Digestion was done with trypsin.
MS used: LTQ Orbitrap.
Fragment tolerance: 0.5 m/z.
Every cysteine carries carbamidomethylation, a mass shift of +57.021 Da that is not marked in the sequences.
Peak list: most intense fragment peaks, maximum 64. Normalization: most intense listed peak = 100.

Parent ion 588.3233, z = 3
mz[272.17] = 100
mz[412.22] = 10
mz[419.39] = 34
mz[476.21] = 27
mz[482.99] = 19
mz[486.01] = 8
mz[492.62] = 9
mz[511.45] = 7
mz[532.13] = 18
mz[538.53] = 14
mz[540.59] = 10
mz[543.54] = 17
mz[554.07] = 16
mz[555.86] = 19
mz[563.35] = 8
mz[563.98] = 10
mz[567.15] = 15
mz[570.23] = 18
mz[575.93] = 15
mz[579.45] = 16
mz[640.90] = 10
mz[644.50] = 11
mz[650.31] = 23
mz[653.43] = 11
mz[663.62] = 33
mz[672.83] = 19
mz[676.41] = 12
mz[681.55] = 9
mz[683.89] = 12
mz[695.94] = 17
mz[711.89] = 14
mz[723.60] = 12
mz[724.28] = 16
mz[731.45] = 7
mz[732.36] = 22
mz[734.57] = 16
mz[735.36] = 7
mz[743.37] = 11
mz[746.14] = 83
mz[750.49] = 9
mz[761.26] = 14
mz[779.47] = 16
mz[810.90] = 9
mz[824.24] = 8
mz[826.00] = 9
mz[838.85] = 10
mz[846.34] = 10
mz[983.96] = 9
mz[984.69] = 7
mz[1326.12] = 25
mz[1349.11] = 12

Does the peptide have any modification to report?
Negative.

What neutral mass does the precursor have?
With 1.00728 as the proton mass, (m/z − 1.00728) × 3 = 1761.948 Da.

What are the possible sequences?
AAVVAAVAAFLESSGFPR
Probability: 99%
Other contenders: none

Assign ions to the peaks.
272.17 = y2, 419.39 = y3, 476.21 = y4, 563.35 = y5, 650.31 = y6, 779.47 = y7, 555.86 = y10^2, 640.90 = y12^2, 676.41 = y13^2, 711.89 = y14^2, 810.90 = y16^2, 846.34 = y17^2, 412.22 = b5, 653.43 = b8, 724.28 = b9, 984.69 = b11, 644.50 = b14^2, 672.83 = b15^2, 746.14 = b16^2, 511.45 = y9-H2O^2, 663.62 = b15-H2O^2, 761.26 = y15^2 or y7-H2O